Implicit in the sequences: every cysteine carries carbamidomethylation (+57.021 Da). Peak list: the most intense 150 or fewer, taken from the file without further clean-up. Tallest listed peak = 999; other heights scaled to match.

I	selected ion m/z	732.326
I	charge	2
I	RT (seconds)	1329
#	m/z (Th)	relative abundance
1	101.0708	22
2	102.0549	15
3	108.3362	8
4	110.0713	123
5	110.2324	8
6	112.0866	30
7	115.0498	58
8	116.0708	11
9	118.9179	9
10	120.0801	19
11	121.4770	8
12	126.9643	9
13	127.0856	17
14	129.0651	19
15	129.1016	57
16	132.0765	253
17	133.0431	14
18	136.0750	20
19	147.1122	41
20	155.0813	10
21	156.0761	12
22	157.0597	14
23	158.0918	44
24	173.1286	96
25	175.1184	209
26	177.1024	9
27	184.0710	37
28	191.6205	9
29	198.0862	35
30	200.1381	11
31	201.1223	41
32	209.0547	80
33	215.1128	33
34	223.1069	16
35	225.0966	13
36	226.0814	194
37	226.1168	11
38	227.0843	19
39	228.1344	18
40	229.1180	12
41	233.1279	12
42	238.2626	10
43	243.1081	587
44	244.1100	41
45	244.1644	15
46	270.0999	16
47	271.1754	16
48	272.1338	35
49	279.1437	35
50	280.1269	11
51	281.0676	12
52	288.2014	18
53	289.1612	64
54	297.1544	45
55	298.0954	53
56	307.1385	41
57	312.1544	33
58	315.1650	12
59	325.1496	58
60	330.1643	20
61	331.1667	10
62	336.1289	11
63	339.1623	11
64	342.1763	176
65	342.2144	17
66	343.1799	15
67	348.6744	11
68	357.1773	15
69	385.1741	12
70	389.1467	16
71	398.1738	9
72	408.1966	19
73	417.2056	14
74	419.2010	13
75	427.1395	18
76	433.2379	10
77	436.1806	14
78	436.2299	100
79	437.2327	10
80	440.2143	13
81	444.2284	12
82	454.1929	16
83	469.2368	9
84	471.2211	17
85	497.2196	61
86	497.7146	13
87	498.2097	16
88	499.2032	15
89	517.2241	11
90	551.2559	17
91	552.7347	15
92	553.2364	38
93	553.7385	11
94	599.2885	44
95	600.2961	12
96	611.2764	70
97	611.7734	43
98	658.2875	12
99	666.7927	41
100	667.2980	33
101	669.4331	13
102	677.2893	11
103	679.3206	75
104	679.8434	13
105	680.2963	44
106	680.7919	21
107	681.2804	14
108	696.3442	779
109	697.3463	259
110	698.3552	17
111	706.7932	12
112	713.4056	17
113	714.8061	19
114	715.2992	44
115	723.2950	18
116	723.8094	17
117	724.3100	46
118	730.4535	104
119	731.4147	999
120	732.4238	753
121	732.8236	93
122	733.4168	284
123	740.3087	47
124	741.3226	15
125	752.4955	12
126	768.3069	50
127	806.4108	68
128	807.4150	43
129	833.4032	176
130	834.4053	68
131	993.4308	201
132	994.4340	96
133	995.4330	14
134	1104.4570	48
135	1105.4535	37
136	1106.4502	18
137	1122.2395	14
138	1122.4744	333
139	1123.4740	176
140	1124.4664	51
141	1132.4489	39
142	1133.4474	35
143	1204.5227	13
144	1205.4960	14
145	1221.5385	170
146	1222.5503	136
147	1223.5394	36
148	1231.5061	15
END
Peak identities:
ion	m/z
y1 +R	175.1184
y2 +N	289.1612
y3 +F	436.2299
y4 +Y	599.2885
y5 +P	696.3442
y5++	348.6744
y6 +H	833.4032
y6++	417.2056
y7 +C	993.4308
y7++	497.2196
y8 +E	1122.4744
y9 +V	1221.5385
y9++	611.2764
b2 +NQ	243.1081
b3 +V	342.1763
b4 +E	471.2211
b6 +CH	768.3069
y1-NH3	158.0918
y2-NH3	272.1338
y3-NH3	419.2010
y5-NH3	679.3206
y8-H2O	1104.4570
y8-H2O++	552.7347
y9-NH3	1204.5227
y10-NH3++	666.7927
b2-H2O	225.0966
b2-NH3	226.0814
b3-NH3	325.1496
b4-NH3	454.1929
a2	215.1128
a6	740.3087
p-NH3++	723.8094
internal QV-CO	200.1381
internal VE-CO	201.1223
internal QV	228.1344
internal VE	229.1180
internal CH-CO	270.0999
internal CH	298.0954
internal QVE-H2O	339.1623
internal QVE	357.1773
internal VEC	389.1467
internal ECH	427.1395
imm. Q	101.0708
imm. E	102.0549
imm. H	110.0713
imm. R-NH3	112.0866
imm. F	120.0801
imm. C(cam)	133.0431
imm. Y	136.0750
b2-NH3 iso1	227.0843
b2 iso1	244.1100
b3 iso1	343.1799
y3 iso1	437.2327
y4 iso1	600.2961
y9++ iso1	611.7734
y10-NH3++ iso1	667.2980
y5 iso1	697.3463
y5 iso2	698.3552
y6 iso1	834.4053
y7 iso1	994.4340
y7 iso2	995.4330
y8-H2O iso1	1105.4535
y8-H2O iso2	1106.4502
y8 iso1	1123.4740
y9 iso1	1222.5503
Leading candidate: NQVECHPYFNR
Estimated probability: 99%
Also possible: none
Modified residues: only the fixed ones
Formula: C63H90N20O19S
Intensity explained: 55%
Backbone bonds with an ion: 9 of 10

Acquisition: The sample analysed here came from Homo sapiens. Sample details: run type: fraction series; strain: MHCC97H; material: cells; health: hepatocellular carcinoma; method: Q Exactive, data-dependent LC-MS/MS. Peptides were fragmented with HCD.